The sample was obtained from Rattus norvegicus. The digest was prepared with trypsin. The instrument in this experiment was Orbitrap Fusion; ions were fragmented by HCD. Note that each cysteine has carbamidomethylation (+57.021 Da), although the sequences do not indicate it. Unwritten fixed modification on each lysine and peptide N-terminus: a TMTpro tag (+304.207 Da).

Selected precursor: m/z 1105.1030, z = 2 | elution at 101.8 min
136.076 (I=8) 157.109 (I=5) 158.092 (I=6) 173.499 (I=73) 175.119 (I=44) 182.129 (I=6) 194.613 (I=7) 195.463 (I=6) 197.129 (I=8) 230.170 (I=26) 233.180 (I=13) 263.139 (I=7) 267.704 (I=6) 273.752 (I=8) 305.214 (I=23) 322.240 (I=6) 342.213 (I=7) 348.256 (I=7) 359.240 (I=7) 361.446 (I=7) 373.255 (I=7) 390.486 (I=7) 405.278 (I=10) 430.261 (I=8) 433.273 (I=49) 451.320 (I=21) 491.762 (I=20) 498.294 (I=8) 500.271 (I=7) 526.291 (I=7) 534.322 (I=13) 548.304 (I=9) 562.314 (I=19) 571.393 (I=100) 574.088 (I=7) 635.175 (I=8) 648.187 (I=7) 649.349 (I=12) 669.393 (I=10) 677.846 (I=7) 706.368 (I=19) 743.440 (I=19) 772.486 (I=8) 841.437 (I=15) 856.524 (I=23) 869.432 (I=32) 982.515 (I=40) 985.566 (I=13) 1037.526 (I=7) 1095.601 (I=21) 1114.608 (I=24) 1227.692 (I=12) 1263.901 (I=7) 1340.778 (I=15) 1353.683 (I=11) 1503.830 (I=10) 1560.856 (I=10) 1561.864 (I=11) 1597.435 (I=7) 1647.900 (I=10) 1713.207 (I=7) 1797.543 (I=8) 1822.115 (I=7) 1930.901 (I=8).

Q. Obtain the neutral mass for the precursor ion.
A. 2208.191 Da, obtained as 2 × (m/z − 1.00728).

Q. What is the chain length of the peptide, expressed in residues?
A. 17 residues long.

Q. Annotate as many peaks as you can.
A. y1 at 175.119 | y3 at 359.240 | y5 at 571.393 | y7 at 743.440 | y8 at 856.524 | y9 at 985.566 | y10 at 1114.608 | y11 at 1227.692 | y12 at 1340.778 | y13 at 1503.830 | y14 at 1560.856 | y15 at 1647.900 | b1 at 433.273 | b2 at 562.314 | b3 at 649.349 | b4 at 706.368 | b5 at 869.432 | b6 at 982.515 | b7 at 1095.601 | b9 at 1353.683 | y1-H2O at 157.109 | y1-NH3 at 158.092 | y3-NH3 at 342.213 | y6-NH3 at 669.393 | a1 at 405.278 | a2 at 534.322 | a5 at 841.437 | immonium Y at 136.076 | whole tag at 305.214 | y14 isotope at 1561.864

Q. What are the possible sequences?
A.
1. QESGYLIEEIGDVLLAR (99%)